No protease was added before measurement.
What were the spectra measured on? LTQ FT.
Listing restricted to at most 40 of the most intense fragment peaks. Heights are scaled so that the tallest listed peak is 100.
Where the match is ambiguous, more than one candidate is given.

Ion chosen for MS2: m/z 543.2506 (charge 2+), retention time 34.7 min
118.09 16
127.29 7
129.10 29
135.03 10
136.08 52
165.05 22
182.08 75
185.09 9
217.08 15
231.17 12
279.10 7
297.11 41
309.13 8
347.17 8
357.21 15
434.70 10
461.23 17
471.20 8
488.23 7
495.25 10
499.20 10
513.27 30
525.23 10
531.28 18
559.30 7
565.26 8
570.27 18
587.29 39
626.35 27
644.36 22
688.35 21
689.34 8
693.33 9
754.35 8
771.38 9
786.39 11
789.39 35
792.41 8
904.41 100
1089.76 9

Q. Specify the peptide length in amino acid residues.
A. The peptide is 9 residues long.

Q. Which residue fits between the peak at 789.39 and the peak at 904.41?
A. With a residue mass of 115.03, aspartate (D) matches the gap of 115.02.

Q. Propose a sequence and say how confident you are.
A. KMNNVTTDY (confidence 0.99)

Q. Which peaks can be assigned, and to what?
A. 904.41 b8, 182.08 y1, 136.08 imm. Y, 297.11 y2, 587.29 b5, 789.39 b7, 688.35 b6, 570.27 b5-17, 217.08 int TD, 499.20 y4, 771.38 b7-18, 471.20 b4-17, 279.10 y2-18, 488.23 b4, 559.30 a5

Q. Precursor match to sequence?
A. Since the calculated m/z is 543.2502, the error works out to +0.7 ppm.

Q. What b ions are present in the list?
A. b4, b5, b6, b7 and b8.

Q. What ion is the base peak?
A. Ion b8 is the peak at m/z 904.41: the first 8 residues (KMNNVTTD), charge 1+.

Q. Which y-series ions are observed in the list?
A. y1, y2 and y4.